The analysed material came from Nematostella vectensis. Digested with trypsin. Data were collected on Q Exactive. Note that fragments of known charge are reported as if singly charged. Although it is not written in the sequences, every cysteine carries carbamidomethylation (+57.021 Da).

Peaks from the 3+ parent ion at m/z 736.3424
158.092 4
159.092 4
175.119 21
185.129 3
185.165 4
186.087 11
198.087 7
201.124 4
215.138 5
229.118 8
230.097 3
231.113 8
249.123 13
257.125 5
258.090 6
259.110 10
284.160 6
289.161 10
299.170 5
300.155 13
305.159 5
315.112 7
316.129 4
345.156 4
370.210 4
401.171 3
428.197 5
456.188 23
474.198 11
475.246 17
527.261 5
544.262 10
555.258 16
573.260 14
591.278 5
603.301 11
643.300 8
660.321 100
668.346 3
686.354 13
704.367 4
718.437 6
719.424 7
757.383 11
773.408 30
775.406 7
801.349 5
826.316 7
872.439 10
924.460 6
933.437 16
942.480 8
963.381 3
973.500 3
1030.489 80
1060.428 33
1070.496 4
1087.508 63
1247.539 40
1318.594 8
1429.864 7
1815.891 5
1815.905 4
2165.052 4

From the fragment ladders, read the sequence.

At charge 3+, a precursor m/z of 736.3424 gives a neutral mass of 2206.005 Da.

y ions in order from the C-terminus, measured from water plus a proton (19.018):
y1 175.119: +156.101 = R
y2 289.161: +114.042 = N
y3 475.246: +186.085 = W
y4 603.301: +128.055 = Q
y5 660.321: +57.020 = G
y6 773.408: +113.087 = L/I
y7 933.437: +160.029 = C(+57.02)
y8 1030.489: +97.052 = P
y9 1087.508: +57.019 = G
y10 1247.539: +160.031 = C(+57.02)
y11 1318.594: +71.055 = A
The whole peptide (MH+) lies 888.42 above the last y ion, matching an unread stretch

b ladder as read from the N-terminus, with a proton (1.007) as the base:
b(n) 591.278: +590.271 = an unread stretch
b(n) 704.367: +113.089 = L/I
b(n) 775.406: +71.039 = A

From b 775.406, y 1318.594 and the neutral mass: 114.02 = N

Partial sequence: [590.271 Da]LANACGPCLGQWNR. Read L as L or I.

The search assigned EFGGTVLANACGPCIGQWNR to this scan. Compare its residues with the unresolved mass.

Gap 590.271 -> EFGGTV (590.270)
Total: 2206.005 Da calculated, 2206.005 Da from the precursor.

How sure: 99%
Ion assignments: y1-NH3 at 158.09, immonium W at 159.09, y1 at 175.12, internal LA at 185.13, internal AN at 186.09, internal TV at 201.12, internal PC-CO at 230.10, a2 at 249.12, internal ANA at 257.13, internal PC at 258.09, b2-H2O at 259.11, y2 at 289.16, internal LAN at 299.17, internal CGP at 315.11, b3-H2O at 316.13, internal LANA at 370.21, internal GPCI at 428.20, b5-H2O at 474.20, y3 at 475.25, y9 2+ at 544.26, b6-H2O at 573.26, b6 at 591.28, y4 at 603.30, y5-NH3 at 643.30, y5 at 660.32, b7-H2O at 686.35, b7 at 704.37, b8-H2O at 757.38, y6 at 773.41, b8 at 775.41, y7 at 933.44, b10-H2O at 942.48, y8 at 1030.49, y9-NH3 at 1070.50, y9 at 1087.51, y10 at 1247.54, y11 at 1318.59